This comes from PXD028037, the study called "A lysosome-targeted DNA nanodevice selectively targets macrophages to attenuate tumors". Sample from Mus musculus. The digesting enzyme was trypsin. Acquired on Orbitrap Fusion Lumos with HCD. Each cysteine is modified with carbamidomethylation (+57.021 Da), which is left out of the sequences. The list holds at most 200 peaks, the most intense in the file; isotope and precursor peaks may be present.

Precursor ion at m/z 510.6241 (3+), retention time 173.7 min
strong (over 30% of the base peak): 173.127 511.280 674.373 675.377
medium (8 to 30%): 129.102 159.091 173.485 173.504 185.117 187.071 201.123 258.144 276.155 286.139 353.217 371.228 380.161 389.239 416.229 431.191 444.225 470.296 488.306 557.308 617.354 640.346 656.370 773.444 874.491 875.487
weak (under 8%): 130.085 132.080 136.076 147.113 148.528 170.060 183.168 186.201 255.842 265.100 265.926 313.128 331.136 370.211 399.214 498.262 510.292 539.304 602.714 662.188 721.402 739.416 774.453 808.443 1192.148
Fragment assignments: 147.113 is y1 +K, 276.155 is y2 +E, 389.239 is y3 +L, 488.306 is y4 +V, 617.354 is y5 +E, 674.373 is y6 +G, 773.444 is y7 +V, 874.491 is y8 +T, 331.136 is b3 +WSG, 444.225 is b4 +L, 557.308 is b5 +L, 656.370 is b6 +V, 129.102 is y1-H2O, 130.085 is y1-NH3, 258.144 is y2-H2O, 371.228 is y3-H2O, 470.296 is y4-H2O, 313.128 is b3-H2O, 539.304 is b5-H2O, 739.416 is b7-H2O, 416.229 is a4, 173.127 is internal VT-CO, 187.071 is internal GE, 201.123 is internal VT, 286.139 is internal VGE, 159.091 is imm(W), 675.377 is y6 isotope, 774.453 is y7 isotope, 875.487 is y8 isotope
Suggested sequence: WSGLLVTVGEVLEK
Assignment confidence: very high
Calculated mass: 1528.8501 Da
Precursor mass error: +0.2 ppm
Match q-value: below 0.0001
Stretches of unproven order: W1-G3